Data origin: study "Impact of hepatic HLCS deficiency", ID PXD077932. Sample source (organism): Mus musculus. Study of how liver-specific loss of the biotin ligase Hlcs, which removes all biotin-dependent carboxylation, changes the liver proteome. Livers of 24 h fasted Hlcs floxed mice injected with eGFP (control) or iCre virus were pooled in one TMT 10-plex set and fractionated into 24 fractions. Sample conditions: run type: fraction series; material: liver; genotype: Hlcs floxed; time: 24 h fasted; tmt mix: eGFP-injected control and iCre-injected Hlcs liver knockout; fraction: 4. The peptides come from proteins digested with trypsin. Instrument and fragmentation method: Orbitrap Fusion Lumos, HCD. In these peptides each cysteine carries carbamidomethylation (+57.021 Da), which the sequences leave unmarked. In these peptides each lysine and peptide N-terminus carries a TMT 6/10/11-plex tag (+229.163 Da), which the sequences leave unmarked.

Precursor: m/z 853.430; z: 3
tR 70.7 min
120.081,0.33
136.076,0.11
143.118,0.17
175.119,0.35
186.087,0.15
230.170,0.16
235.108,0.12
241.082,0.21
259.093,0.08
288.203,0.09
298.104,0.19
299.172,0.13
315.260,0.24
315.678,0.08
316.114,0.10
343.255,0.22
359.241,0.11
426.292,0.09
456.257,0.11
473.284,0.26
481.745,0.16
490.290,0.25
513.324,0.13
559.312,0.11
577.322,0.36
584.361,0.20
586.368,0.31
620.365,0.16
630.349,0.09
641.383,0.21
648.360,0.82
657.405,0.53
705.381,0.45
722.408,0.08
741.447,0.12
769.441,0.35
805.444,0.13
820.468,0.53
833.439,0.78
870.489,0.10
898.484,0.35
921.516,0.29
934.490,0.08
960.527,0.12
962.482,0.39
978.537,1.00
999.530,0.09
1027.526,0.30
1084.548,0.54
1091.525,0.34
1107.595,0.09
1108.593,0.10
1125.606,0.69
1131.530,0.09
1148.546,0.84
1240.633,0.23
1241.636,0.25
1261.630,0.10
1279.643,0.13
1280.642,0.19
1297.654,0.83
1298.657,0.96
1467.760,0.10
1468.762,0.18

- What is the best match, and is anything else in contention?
  IM[Oxidation]SAGQEEGIGDFGTYALNALR
ID confidence: 99%

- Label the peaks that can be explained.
    120.081 Imm-F
  136.076 Imm-Y
  175.119 y(1)
  186.087 internal-GQ
  230.170 intact tag
  235.108 internal-YA
  241.082 internal-EE-H2O
  259.093 internal-EE
  288.203 y(2)
  298.104 internal-EEG-H2O
  299.172 internal-ALN
  315.260 a(1)
  316.114 internal-EEG
  343.255 b(1)
  359.241 y(3)
  426.292 b(2)-CH4SO
  456.257 y(4)-NH3
  473.284 y(4)
  490.290 b(2)
  513.324 b(3)-CH4SO
  559.312 b(3)-H2O
  577.322 b(3)
  584.361 b(4)-CH4SO
  586.368 y(5)
  620.365 a(4)
  630.349 b(4)-H2O
  641.383 b(5)-CH4SO
  648.360 b(4)
  657.405 y(6)
  705.381 b(5)
  769.441 b(6)-CH4SO
  805.444 a(6)
  820.468 y(7)
  833.439 b(6)
  898.484 b(7)-CH4SO
  921.516 y(8)
  934.490 a(7)
  960.527 y(9)-H2O
  962.482 b(7)
  978.537 y(9)
  1027.526 b(8)-CH4SO
  1084.548 b(9)-CH4SO
  1091.525 b(8)
  1107.595 y(10)-H2O
  1108.593 y(10)-H2O iso1
  1125.606 y(10)
  1148.546 b(9)
  1240.633 y(11)
  1241.636 y(11) iso1
  1261.630 b(10)
  1279.643 y(12)-H2O
  1280.642 y(12)-H2O iso1
  1297.654 y(12)
  1298.657 y(12) iso1
  1467.760 y(14)